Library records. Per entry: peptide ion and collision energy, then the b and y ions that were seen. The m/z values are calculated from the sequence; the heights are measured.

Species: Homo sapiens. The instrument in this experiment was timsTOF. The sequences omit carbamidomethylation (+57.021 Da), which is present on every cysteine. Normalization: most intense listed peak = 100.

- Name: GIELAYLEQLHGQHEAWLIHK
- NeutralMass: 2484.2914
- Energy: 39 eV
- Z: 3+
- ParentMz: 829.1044
m/z (Th)|Rel. Int.|assignment
678.352|100|y(11) 2+
1001.518|98|y(16) 2+
1093.579|89|y(18) 2+
413.239|82|b(4)
919.987|81|y(15) 2+
647.340|77|b(6)
1037.037|71|y(17) 2+
300.155|67|b(3)
895.447|66|b(16) 2+
863.445|62|y(14) 2+
284.172|58|y(2)
798.923|58|y(13) 2+
484.277|46|b(5)
510.340|46|y(4)
1045.029|46|b(18) 2+
1218.638|46|y(10)
767.456|43|y(6)
1033.558|41|y(8)
696.419|40|y(5)
1158.100|40|y(19) 2+
896.499|8|y(7)
1101.571|7|b(19) 2+

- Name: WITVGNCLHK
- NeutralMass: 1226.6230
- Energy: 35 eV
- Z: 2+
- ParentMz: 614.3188
m/z (Th)|Rel. Int.|assignment
928.467|100|y(8)
300.171|60|b(2)
728.351|56|y(6)
500.287|51|b(4)
827.419|45|y(7)
557.286|43|y(4)
401.218|33|b(3)
944.466|30|b(8)
284.172|22|y(2)
1081.525|21|b(9)
1041.551|19|y(9)

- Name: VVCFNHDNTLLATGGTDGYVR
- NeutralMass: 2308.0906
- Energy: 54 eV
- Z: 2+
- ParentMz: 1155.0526
m/z (Th)|Rel. Int.|assignment
757.345|100|b(6)
359.175|47|b(3)
872.372|41|b(7)
1087.463|40|b(9)
996.474|34|y(10)
1109.559|23|y(11)
494.272|17|y(4)
1222.643|12|y(12)
925.437|7|y(9)

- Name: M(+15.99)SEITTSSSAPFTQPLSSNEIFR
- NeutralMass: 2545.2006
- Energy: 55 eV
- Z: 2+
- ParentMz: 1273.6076
m/z (Th)|Rel. Int.|assignment
1062.558|100|y(9)
852.421|72|y(7)
853.361|68|b(8)
766.329|64|b(7)
578.249|58|b(5)
477.201|57|b(4)
1011.430|57|b(10)

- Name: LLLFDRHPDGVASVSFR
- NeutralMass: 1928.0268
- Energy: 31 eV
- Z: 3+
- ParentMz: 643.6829
m/z (Th)|Rel. Int.|assignment
554.301|100|b(9) 2+
851.937|93|y(15) 2+
795.395|71|y(14) 2+
508.288|65|y(4)
517.767|60|y(10) 2+
666.357|52|y(6)
664.347|51|y(12) 2+
822.447|49|y(8)
340.259|44|b(3)
895.515|42|b(7)
227.175|41|b(2)
595.320|35|y(5)
487.328|18|b(4)
586.296|18|y(11) 2+

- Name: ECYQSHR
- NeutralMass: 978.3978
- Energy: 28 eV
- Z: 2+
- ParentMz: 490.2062
m/z (Th)|Rel. Int.|assignment
527.268|100|y(4)
690.332|83|y(5)
290.081|68|b(2)
453.144|61|b(3)
805.293|48|b(6)
399.210|41|y(3)
850.362|38|y(6)
581.202|34|b(4)
312.178|25|y(2)
668.234|12|b(5)

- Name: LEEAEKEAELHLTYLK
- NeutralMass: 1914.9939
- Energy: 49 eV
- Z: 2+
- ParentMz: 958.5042
m/z (Th)|Rel. Int.|assignment
524.308|100|y(4)
243.134|63|b(2)
829.394|62|b(7)
637.392|57|y(5)
572.256|56|b(5)
443.214|52|b(4)
900.431|51|b(8)
423.260|50|y(3)
887.535|41|y(7)
774.451|30|y(6)
1216.657|18|y(10)

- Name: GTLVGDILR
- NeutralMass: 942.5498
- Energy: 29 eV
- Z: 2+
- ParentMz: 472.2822
m/z (Th)|Rel. Int.|assignment
573.336|100|y(5)
401.287|70|y(3)
785.488|56|y(7)
516.314|54|y(4)
672.404|54|y(6)
543.277|25|b(6)

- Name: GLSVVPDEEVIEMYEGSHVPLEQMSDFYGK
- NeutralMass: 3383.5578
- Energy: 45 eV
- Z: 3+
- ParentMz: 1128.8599
m/z (Th)|Rel. Int.|assignment
456.282|100|b(5)
993.949|61|y(17) 2+
1035.988|61|b(19) 2+
357.213|38|b(4)
514.266|38|y(4)
1465.149|31|y(25) 2+

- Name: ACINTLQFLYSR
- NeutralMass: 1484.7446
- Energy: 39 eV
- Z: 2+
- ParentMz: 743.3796
m/z (Th)|Rel. Int.|assignment
685.367|100|y(5)
1141.600|89|y(9)
459.202|69|b(4)
262.151|68|y(2)
232.075|64|b(2)
425.214|62|y(3)
560.250|60|b(5)
538.298|55|y(4)
345.159|44|b(3)
1061.545|43|b(9)
813.425|41|y(6)
926.509|38|y(7)
1027.557|34|y(8)
1254.684|34|y(10)
948.461|8|b(8)

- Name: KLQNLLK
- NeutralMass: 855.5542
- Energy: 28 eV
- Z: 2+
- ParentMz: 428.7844
m/z (Th)|Rel. Int.|assignment
728.466|100|y(6)
615.382|95|y(5)
484.288|74|b(4)
710.456|70|b(6)
373.281|64|y(3)
487.324|51|y(4)
597.372|33|b(5)
370.245|23|b(3)
260.197|17|y(2)

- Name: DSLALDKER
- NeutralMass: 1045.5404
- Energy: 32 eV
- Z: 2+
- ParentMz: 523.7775
m/z (Th)|Rel. Int.|assignment
731.405|100|y(6)
547.283|93|y(4)
304.162|44|y(2)
660.367|42|y(5)
432.257|41|y(3)
387.187|37|b(4)
316.150|27|b(3)
500.271|20|b(5)
844.489|12|y(7)
743.393|11|b(7)
615.298|9|b(6)